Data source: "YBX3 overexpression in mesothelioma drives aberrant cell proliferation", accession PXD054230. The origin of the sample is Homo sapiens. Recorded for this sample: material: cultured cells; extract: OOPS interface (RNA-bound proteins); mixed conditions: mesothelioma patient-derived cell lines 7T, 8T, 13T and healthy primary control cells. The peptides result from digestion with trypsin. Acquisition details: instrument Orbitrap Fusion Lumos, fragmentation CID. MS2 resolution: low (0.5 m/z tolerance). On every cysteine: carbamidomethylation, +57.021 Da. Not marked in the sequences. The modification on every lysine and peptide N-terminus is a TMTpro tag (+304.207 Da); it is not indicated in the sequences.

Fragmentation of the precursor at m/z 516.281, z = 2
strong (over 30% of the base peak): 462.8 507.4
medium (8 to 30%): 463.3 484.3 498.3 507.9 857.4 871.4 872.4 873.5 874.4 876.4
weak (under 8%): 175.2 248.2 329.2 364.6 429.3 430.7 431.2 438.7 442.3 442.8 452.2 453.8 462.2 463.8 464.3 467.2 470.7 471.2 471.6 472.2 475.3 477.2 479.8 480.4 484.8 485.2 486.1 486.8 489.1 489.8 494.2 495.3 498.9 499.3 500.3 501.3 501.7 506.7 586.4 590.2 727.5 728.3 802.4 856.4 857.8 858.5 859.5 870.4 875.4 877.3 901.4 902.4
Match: HGSAAER 0.95
Modified residues: only the fixed ones
Monoisotopic mass: 1030.5480 Da
Precursor neutral mass: 1030.547 Da
Peak annotations:
175.2,y_1
590.2,y_6
442.3,b_1
728.3,b_5
857.4,b_6
507.4,p-H2O²⁺